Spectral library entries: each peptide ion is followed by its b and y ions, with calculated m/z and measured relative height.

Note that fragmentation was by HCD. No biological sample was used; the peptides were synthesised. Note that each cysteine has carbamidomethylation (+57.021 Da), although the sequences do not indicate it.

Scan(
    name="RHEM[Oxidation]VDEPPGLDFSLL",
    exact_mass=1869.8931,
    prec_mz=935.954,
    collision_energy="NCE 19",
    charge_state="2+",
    peaks=[
    (245.186, 602, "y2"),
    (294.167, 594, "b2"),
    (332.218, 446, "y3"),
    (423.210, 413, "b3"),
    (479.286, 1072, "y4"),
    (570.245, 314, "b4"),
    (582.759, 392, "b10^2"),
    (594.313, 541, "y5"),
    (639.301, 1349, "b11^2"),
    (669.314, 807, "b5"),
    (696.814, 4043, "b12^2"),
    (764.419, 251, "y7"),
    (770.348, 4553, "b13^2"),
    (784.341, 2537, "b6"),
    (813.865, 6587, "b14^2"),
    (870.406, 5815, "b15^2"),
    (913.383, 10000, "b7"),
    (958.524, 7900, "y9"),
    (1010.436, 1213, "b8"),
    (1087.567, 824, "y10"),
    (1277.594, 1578, "b11"),
    (1392.621, 1122, "b12"),
    (1539.690, 442, "b13"),
    (1626.722, 259, "b14")
]
)

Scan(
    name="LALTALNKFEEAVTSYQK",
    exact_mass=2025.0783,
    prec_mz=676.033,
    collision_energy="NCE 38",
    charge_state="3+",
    peaks=[
    (147.113, 2666, "y1"),
    (185.128, 10000, "b2"),
    (275.171, 2537, "y2"),
    (298.213, 1573, "b3"),
    (399.260, 797, "b4"),
    (438.235, 2272, "y3"),
    (470.297, 643, "b5"),
    (525.267, 2900, "y4"),
    (626.314, 5815, "y5"),
    (665.338, 996, "y11^2"),
    (722.359, 495, "y12^2"),
    (725.383, 2258, "y6"),
    (796.420, 2161, "y7"),
    (814.420, 811, "y14^2"),
    (864.944, 624, "y15^2"),
    (921.486, 787, "y16^2"),
    (925.463, 1707, "y8"),
    (1054.505, 2700, "y9"),
    (1201.573, 2646, "y10"),
    (1443.711, 486, "y12")
]
)

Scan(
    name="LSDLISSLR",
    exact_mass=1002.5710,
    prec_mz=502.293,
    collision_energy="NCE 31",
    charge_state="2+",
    peaks=[
    (175.119, 1354, "y1"),
    (201.123, 4805, "b2"),
    (288.203, 323, "y2"),
    (316.150, 6880, "b3"),
    (375.235, 1309, "y3"),
    (402.235, 481, "y7^2"),
    (429.234, 2250, "b4"),
    (462.267, 10000, "y4"),
    (542.318, 322, "b5"),
    (575.351, 9478, "y5"),
    (688.435, 3684, "y6"),
    (803.462, 8657, "y7"),
    (890.494, 7593, "y8")
]
)